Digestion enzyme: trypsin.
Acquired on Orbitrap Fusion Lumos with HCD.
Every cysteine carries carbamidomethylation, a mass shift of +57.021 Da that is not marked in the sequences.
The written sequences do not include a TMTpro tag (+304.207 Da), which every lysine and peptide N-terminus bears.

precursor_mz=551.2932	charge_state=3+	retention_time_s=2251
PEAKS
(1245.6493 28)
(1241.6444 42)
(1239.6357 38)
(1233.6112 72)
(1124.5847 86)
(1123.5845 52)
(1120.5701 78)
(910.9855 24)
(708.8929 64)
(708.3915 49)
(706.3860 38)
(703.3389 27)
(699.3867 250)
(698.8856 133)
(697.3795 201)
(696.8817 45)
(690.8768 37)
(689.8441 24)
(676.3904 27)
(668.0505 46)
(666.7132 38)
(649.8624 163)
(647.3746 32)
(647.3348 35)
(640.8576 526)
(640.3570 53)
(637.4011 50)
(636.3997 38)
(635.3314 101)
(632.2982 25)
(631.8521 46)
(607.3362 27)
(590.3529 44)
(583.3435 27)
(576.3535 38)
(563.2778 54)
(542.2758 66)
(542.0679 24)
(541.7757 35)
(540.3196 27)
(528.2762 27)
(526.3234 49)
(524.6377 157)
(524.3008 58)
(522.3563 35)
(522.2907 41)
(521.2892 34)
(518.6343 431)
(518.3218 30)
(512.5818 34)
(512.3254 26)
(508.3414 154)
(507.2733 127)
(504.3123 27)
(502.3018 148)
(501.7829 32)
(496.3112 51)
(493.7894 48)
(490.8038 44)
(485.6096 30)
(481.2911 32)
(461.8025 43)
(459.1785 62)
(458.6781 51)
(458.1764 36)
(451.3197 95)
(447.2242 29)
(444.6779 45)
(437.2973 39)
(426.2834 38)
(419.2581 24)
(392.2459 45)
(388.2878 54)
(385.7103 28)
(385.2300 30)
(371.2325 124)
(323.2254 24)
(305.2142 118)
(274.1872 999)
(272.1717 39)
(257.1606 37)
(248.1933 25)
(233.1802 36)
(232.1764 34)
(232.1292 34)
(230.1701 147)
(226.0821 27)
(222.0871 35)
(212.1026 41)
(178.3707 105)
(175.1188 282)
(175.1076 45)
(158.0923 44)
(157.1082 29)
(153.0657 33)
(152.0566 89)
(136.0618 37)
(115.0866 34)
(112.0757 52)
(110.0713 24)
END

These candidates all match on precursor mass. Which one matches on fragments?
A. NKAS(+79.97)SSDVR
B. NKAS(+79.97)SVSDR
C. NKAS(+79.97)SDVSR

Choose A, NKAS(+79.97)SSDVR. Looking at matched b and y ions, we get 8 for A, 6 for B and 6 for C.

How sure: confident
Peak annotations:
y2	274.1872
b7-H3PO4^2	640.8576
parent-H3PO4^3	518.6343
y1	175.1188
intact tag	305.2142
y8	1233.6112
y5	563.2778
b4-H3PO4^2	496.3112
y1-NH3	158.0923
b3^2	461.8025
b2^2	426.2834
y2-NH3	257.1606
y1-H2O	157.1082
b6-H2O	1245.6493
b6-H3PO4^2	583.3435
y7-H3PO4	703.3389
y6-H3PO4	632.2982
b7^2	689.8441
b1	419.2581